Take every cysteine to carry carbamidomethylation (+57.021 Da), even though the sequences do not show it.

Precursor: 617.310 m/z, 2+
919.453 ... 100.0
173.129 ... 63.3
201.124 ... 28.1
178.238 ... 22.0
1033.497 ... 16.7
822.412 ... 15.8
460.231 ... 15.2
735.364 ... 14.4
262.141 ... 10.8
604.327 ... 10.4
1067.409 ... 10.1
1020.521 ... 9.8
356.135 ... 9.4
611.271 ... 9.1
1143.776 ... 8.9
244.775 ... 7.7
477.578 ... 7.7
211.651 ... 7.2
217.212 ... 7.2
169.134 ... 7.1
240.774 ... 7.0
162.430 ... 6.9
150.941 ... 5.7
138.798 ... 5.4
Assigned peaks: y2 = 262.141, y6 = 604.327, y7 = 735.364, y8 = 822.412, y9 = 919.453, y9++ = 460.231, y10 = 1033.497, b2 = 201.124, a2 = 173.129
Best candidate: SLNPSMAATVDK
Conf.: confident
Modified residues: none
Theoretical neutral mass: 1232.6071 Da
Bonds covered: 6 of 11
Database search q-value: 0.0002
Protein match: AH receptor-interacting protein (LOC113501883, A0A7E5WE95)
Observed mass: 1232.605 Da

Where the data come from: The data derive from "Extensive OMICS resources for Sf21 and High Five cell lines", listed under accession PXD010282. Species in the dataset: Spodoptera frugiperda and Trichoplusia ni. Conditions of this sample: strain: High Five; material: cells; extract: tryptic peptides, high pH reversed-phase prefractionated; method: MaxQuant Andromeda peak list, HCD FTMS. Proteolysis was carried out with trypsin. The peak lists were processed by MaxQuant, which moves fragments of known charge to their 1+ m/z.